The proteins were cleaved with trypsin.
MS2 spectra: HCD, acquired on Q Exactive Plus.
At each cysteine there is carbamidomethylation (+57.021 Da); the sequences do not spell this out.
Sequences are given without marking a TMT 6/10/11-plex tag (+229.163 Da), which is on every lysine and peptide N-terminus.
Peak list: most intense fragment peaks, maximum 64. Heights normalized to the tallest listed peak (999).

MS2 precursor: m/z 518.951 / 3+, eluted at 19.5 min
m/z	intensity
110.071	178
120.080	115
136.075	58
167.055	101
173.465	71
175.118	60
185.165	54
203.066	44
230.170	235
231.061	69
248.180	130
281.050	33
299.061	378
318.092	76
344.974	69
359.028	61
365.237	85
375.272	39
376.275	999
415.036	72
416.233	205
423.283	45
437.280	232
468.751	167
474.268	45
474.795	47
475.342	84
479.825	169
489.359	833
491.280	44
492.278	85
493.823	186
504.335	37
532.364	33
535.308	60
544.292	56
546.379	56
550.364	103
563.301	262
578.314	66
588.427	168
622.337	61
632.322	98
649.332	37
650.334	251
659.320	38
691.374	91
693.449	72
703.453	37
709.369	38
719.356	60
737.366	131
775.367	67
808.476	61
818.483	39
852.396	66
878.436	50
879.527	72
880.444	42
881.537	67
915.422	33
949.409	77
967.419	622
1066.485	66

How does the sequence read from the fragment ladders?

Precursor neutral mass is 1553.831 Da (m/z 518.951, charge state 3+).

y ions, from the C-terminus, starting at water plus a proton (19.018):
y1 376.275: +357.257 = K(+229.16)
y2 489.359: +113.084 = L/I
y3 588.427: +99.068 = V
y4 703.453: +115.026 = D
y5 818.483: +115.030 = tentatively D
The whole peptide (MH+) lies 736.36 above the last y ion, matching residues left unassigned

b ladder (N-terminus first), start = proton (1.007):
b ion 416.233: +415.226 = a mass that would fit W, or A + D, or E + G, after taking off the terminal +229.16
b ion 563.301: +147.068 = F
b ion 650.334: +87.033 = S
b ion 737.366: +87.032 = S
b ion 852.396: +115.030 = tentatively D
b ion 967.419: +115.023 = D
b ion 1066.485: +99.066 = V
From the end of the b ladder to the whole peptide (MH+, less water): 470.34 = a mass that would fit K(+229.16) + L/I

Partial sequence: {415.226}FSS{115.030}DVLK. Mass does not tell L from I, so L stands for either.

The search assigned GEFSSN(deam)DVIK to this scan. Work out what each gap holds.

415.226 Da is (tmt)-GE, whose residues add up to 415.227.
115.030 Da is N(deam), whose residues add up to 115.027.
The peptide's calculated mass is 1553.834 Da.

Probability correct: 99%
Peak labels: 376.28 = y1 | 489.36 = y2 | 967.42 = b7 | 563.30 = b3 | 650.33 = b4 | 230.17 = tag ion | 416.23 = b2 | 588.43 = y3 | 737.37 = b5 | 120.08 = imm F | 632.32 = b4-H2O | 949.41 = b7-H2O | 318.09 = int SN(deam)D | 231.06 = int N(deam)D | 1066.49 = b8 | 852.40 = b6 | 622.34 = a4 | 535.31 = a3 | 719.36 = b5-H2O | 203.07 = int SN(deam) | 818.48 = y5 | 709.37 = a5 | 703.45 = y4